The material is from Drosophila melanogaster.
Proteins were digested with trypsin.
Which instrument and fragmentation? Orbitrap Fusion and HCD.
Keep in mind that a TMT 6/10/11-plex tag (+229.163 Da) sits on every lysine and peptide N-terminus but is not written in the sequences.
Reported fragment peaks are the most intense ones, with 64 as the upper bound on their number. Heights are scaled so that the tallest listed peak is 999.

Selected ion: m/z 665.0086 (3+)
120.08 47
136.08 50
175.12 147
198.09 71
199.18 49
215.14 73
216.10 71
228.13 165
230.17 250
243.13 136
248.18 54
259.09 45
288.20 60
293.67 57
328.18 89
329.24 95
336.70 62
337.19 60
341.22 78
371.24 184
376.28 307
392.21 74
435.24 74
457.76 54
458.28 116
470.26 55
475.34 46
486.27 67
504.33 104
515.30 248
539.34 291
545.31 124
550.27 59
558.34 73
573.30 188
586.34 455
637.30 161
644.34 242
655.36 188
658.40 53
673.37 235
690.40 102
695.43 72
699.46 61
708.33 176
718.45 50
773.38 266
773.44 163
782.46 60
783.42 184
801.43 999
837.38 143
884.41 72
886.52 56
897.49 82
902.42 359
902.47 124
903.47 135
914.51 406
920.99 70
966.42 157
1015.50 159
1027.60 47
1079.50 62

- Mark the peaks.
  {"175.12": "y1", "198.09": "internal SQ-H2O", "215.14": "internal LE-CO", "216.10": "internal SQ", "230.17": "whole tag", "243.13": "internal LE", "259.09": "internal EE", "288.20": "y2", "329.24": "b1", "371.24": "y3-CH4SO", "435.24": "y3", "458.28": "b2", "486.27": "y4-CH4SO", "515.30": "b3", "550.27": "y4", "558.34": "a4", "573.30": "y5-CH4SO", "586.34": "b4", "637.30": "y5", "644.34": "y6-CH4SO", "655.36": "b5-H2O", "673.37": "b5", "708.33": "y6", "773.38": "y7-CH4SO", "773.44": "a6", "783.42": "b6-H2O", "801.43": "b6", "837.38": "y7", "886.52": "a7", "897.49": "b7-NH3", "902.42": "y8-CH4SO", "914.51": "b7", "966.42": "y8", "1015.50": "y9-CH4SO", "1027.60": "b8", "1079.50": "y9"}

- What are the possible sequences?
  VEGASQLLEEASDM[Oxidation]LR - 0.99

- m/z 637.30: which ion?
  That peak, m/z 637.30, is y5: the last 5 residues (SDMLR), charge 1+.

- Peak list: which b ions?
  b1, b2, b3, b4, b5, b6, b7 and b8.

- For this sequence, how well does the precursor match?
  m/z calculated: 665.0085. Resulting error: +0.2 ppm.